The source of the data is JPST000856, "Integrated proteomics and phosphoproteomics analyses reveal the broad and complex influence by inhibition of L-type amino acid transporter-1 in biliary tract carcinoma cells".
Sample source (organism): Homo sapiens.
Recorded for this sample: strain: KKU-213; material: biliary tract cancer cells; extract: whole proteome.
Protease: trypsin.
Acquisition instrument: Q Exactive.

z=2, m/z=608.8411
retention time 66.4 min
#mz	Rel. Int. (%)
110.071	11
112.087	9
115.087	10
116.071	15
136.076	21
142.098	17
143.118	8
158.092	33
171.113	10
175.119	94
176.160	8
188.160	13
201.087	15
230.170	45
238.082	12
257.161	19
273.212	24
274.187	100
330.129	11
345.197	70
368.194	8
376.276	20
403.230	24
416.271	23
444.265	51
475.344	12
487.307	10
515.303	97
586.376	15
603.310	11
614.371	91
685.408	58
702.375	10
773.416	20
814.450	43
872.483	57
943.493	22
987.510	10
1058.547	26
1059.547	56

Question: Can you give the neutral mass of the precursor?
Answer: M = (m/z − 1.00728) × 2 = 1215.668 Da.

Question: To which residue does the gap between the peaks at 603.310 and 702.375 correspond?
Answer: The two peaks differ by 99.065; this matches valine (V), residue mass 99.068.

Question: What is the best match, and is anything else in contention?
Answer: {"[TMT6plex]-DVAVAEEVR": 0.99}

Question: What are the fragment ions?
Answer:
  112.087 imm(R-NH3)
  143.118 int(VA-CO)
  158.092 y1-NH3
  171.113 int(VA)
  175.119 y1
  201.087 int(AE)
  230.170 intact tag
  257.161 y2-NH3
  274.187 y2
  330.129 int(AEE)
  345.197 b1
  403.230 y3
  416.271 a2
  444.265 b2
  487.307 a3
  515.303 b3
  586.376 a4
  603.310 y5
  614.371 b4
  685.408 b5
  702.375 y6
  773.416 y7
  814.450 b6
  872.483 y8
  943.493 b7

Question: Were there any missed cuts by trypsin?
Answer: There are none.

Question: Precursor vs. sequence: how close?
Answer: The theoretical m/z is 608.8404, which gives an error of +1.2 ppm.